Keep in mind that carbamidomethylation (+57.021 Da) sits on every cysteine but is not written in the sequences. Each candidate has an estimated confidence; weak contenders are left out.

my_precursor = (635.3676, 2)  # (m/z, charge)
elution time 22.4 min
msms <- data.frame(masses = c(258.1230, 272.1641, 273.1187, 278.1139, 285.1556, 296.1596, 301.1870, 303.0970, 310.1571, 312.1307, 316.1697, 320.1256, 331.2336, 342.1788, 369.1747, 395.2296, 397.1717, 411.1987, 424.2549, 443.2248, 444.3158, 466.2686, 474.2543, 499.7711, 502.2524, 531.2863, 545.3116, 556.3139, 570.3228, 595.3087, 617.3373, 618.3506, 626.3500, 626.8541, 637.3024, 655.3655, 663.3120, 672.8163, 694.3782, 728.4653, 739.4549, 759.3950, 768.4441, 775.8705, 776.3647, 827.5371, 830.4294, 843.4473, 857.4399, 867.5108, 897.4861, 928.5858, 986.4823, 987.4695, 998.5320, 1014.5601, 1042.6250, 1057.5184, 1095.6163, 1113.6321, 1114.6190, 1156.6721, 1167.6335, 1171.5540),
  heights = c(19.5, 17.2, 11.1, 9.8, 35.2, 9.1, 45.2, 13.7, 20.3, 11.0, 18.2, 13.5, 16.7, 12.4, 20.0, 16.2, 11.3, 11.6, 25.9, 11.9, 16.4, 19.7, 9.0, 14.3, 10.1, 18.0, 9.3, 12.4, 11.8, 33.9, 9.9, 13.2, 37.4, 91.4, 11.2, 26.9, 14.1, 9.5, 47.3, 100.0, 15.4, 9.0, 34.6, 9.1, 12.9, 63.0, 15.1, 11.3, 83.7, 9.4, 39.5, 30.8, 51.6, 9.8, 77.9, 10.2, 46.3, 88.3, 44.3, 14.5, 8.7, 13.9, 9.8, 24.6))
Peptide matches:
- RVALGLEGALDR (99%)
Formula: C54H96N18O17; Calculated monoisotopic mass: 1268.7201 Da; Share of listed intensity explained: 17%; Protein match: Tryptophan 2,3-dioxygenase (Q4VPT1); Location: 149-160; Organism: Myxococcus xanthus; Neutral mass: 1268.721 Da
Marked peaks: 531.2863 y5, 830.4294 y8, 1014.5601 y10, 1113.6321 y11, 739.4549 b7, 867.5108 b9, 1095.6163 b11, 273.1187 y2-NH3, 626.3500 parent-H2O²⁺, 626.8541 parent-NH3²⁺

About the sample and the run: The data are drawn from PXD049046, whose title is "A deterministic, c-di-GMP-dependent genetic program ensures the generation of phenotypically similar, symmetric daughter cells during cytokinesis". Derived from Myxococcus xanthus. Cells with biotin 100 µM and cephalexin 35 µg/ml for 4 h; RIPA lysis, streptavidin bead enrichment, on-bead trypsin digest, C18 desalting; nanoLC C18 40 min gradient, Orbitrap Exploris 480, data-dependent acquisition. Protein cleavage by trypsin. Peptides were fragmented with HCD and the spectra were recorded on Orbitrap Exploris 480.